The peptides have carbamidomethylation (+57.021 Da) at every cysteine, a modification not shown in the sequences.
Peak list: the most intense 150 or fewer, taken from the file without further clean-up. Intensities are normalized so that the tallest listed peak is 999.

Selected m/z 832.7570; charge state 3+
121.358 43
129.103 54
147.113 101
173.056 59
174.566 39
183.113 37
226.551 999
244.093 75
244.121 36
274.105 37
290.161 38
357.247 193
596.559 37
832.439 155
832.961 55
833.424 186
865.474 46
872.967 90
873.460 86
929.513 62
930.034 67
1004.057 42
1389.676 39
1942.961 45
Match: DGAM[Oxidation]TFISQGARPNYQSSLVPLK
ID confidence: fairly high
Chemical formula: C109H174N30O35S
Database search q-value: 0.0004
Ions assigned:
129.10  y1-H2O
147.11  y1
173.06  b2
244.09  b3
357.25  y3
872.97  y16++
929.51  y17++

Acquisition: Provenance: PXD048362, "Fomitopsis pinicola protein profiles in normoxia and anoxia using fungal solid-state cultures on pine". This one is from Fomitopsis pinicola. Shotgun proteomics compared the brown-rot fungus Fomitopsis pinicola grown in solid-state culture on pine wood under normoxia (air) and anoxia (nitrogen). The aim was to characterise the molecular changes, including wood-degrading enzymes, induced by each atmosphere. The protease used was trypsin. Instrument: Orbitrap Exploris 480.